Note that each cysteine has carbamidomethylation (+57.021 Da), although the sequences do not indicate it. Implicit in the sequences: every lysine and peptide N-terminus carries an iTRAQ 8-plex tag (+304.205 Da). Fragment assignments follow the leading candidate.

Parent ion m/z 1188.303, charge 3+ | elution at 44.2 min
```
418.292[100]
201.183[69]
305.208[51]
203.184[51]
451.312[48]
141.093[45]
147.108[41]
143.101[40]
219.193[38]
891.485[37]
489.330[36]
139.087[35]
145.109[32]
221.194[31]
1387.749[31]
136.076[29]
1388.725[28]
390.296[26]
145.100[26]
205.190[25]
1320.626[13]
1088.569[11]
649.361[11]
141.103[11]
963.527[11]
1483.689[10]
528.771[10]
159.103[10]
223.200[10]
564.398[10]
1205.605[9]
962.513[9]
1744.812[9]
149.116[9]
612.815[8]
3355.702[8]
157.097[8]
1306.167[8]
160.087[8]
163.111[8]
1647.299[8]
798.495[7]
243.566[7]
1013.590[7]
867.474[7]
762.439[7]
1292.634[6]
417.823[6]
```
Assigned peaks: 451.312 y1; 564.398 y2; 798.495 y4; 1013.590 y6; 1387.749 y9; 418.292 b1; 489.330 b2; 649.361 b3; 762.439 b4; 891.485 b5; 962.513 b6; 1205.605 b9; 1320.626 b10; 1483.689 b11; 1088.569 b14^2+; 390.296 a1; 1292.634 a10; 136.076 immonium Y; 305.208 intact tag
Hits:
1) LACLEAGADDYFLKPYNSQSFLK - 99%
Modifications: only the fixed ones; Matched intensity: 43%; Cleavages seen: 14 of 22; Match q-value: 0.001; Protein: Two-component response regulator OmpR subfamily (MAE_15900, B0JV78); Neutral mass: 3561.887 Da; Order not shown by the fragments: G7-D9, F12-K14, P15-N17, S18-Q19, S20-F21

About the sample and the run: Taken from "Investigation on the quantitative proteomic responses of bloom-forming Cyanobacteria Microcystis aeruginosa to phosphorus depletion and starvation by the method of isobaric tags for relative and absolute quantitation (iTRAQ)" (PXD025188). The specimen is from Microcystis aeruginosa. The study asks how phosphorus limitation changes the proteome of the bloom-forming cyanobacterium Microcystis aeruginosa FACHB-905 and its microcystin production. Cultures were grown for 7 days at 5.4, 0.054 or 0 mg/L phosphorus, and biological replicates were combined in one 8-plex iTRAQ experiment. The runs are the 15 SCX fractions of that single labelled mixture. Recorded for this sample: strain: FACHB-905; material: cells; medium: BG-11 with varied phosphorus; time: 7 days; mixed conditions: phosphorus 5.4 mg/L (2 replicates), 0.054 mg/L (3 replicates), 0 mg/L (3 replicates); fraction: SCX fraction 10. The digest was prepared with trypsin. Spectra from Q Exactive HF, fragmentation method HCD.